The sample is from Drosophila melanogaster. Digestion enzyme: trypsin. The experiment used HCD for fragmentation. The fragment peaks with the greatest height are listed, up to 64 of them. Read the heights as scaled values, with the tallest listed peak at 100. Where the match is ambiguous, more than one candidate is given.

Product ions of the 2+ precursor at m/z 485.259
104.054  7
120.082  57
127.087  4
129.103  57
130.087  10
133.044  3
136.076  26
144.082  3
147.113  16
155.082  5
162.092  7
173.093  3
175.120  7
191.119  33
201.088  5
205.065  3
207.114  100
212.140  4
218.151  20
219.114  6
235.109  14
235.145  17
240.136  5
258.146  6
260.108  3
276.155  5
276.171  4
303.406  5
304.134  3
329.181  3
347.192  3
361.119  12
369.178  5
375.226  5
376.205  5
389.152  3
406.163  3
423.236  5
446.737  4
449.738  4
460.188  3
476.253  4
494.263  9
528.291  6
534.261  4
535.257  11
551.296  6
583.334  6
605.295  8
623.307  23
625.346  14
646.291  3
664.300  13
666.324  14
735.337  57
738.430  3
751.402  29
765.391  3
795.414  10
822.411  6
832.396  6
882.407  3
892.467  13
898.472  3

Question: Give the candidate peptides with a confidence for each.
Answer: AFKEFEAK (prob. 99%)

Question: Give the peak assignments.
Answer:
120.082 → immonium F
129.103 → y1-H2O+
735.337 → b6-NH3+
191.119 → a2+
751.402 → y6+
218.151 → y2+
147.113 → y1+
130.087 → y1-NH3+
494.263 → y4+
605.295 → y5-H2O+
219.114 → b2+
376.205 → y6++
476.253 → b4+
449.738 → y7++
534.261 → internal KEFE
329.181 → y3-H2O+
898.472 → y7+
406.163 → internal EFE
347.192 → y3+
Likely co-fragmented peptide: M(ox)GVDQFTR (2+, m/z 485.23): y1+ 175.120, b2+ 205.065, b3+ 304.134, y3+ 423.236, y4+ 551.296, y5+ 666.324, y6+ 765.391, y7+ 822.411